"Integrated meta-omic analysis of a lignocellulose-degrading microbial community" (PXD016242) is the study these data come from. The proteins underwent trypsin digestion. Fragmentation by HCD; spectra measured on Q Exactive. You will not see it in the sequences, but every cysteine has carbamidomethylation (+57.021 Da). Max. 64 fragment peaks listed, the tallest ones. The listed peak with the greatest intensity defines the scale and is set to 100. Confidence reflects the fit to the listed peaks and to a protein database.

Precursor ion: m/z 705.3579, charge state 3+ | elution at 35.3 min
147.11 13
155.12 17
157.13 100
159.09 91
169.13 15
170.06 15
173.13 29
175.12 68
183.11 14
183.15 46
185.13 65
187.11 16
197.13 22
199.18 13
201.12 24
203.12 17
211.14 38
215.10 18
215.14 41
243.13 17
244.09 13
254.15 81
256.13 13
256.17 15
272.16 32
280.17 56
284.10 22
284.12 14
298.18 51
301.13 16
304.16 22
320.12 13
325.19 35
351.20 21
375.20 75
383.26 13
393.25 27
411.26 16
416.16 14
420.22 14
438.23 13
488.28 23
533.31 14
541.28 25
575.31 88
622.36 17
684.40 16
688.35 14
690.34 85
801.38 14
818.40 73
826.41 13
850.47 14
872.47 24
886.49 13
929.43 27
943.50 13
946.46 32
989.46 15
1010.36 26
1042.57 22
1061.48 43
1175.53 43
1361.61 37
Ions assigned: [(157.13, "a2"), (159.09, "W immonium"), (575.31, "y5"), (690.34, "y6"), (254.15, "b3-H2O"), (375.20, "y3"), (818.40, "y7"), (175.12, "y1"), (185.13, "b2"), (280.17, "int. PLS-H2O"), (298.18, "int. PLS"), (183.15, "int. PL-CO"), (1175.53, "y10"), (1061.48, "y9"), (211.14, "int. PL"), (1361.61, "y11"), (325.19, "b4-H2O"), (946.46, "y8"), (272.16, "b3"), (173.13, "int. LS-CO"), (929.43, "y8-NH3"), (201.12, "int. LS"), (488.28, "y4"), (304.16, "y2"), (622.36, "b7-H2O"), (411.26, "int. PLSI"), (301.13, "int. WN"), (801.38, "y7-NH3"), (416.16, "int. WND"), (183.11, "int. LS-H2O"), (256.13, "int. SAP"), (244.09, "int. DQ")]
Best match: ALSAPLSIWNDQQDSIAER
Confidence in the match: 0.99
Runners-up: none
Molecular formula: C91H144N26O32; Monoisotopic mass: 2113.0440 Da; Explained intensity: 71%; Cleavages seen: 13 of 18; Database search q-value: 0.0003; Protein's organism: Methanothermobacter thermautotrophicus; Neutral mass: 2113.052 Da; Order not shown by the fragments: A1-L2, A4-I8